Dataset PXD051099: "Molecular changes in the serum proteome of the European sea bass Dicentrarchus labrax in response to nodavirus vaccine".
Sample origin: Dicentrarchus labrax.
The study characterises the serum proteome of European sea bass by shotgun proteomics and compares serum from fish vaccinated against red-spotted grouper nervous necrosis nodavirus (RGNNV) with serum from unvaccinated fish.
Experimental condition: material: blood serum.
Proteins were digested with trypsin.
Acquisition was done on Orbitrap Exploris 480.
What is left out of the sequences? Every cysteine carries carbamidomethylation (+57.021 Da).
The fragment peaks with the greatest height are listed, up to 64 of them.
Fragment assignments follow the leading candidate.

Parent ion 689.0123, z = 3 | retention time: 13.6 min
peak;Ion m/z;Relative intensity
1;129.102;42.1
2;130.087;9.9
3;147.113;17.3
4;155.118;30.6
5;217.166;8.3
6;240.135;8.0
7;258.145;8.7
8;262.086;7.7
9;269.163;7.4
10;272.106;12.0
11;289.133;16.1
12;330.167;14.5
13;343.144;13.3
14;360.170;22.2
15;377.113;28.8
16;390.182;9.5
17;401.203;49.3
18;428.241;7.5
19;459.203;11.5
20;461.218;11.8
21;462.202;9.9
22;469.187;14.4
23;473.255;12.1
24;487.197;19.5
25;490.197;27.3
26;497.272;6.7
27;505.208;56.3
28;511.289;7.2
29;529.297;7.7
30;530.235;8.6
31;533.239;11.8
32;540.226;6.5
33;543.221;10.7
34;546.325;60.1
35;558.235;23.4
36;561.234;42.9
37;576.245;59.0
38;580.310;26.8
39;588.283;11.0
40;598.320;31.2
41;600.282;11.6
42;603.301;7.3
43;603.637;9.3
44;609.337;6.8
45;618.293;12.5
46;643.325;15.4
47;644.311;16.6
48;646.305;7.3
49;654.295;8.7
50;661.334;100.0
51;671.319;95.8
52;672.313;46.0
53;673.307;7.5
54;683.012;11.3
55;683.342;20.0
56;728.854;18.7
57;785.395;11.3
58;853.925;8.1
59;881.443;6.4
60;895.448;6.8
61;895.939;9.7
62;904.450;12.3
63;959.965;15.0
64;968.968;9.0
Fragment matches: 129.102 y1-18, 130.087 y1-17, 147.113 y1, 240.135 b2-18, 258.145 b2, 360.170 y6^2, 603.301 y15^3, 603.637 y15^3 M+1, 609.337 b5, 683.012 p-18^3, 683.342 p-17^3, 728.854 y12^2, 785.395 y13^2, 853.925 y14^2, 895.448 b15^2, 895.939 y15-17^2, 904.450 y15^2, 959.965 b16^2, 968.968 y16^2
Interpretation: KETHIHTQSQRPSCVEK [0.99]
Modified residues: only the fixed ones; Formula: C85H141N29O29S; Monoisotopic mass: 2064.0171 Da; Error: -1.0 ppm; Matched intensity: 20%; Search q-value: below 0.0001; Protein: C3/C5 convertase (si:ch1073-280e3.1, A0A8C4IF69); Species: Dicentrarchus labrax; Measured neutral mass: 2064.015 Da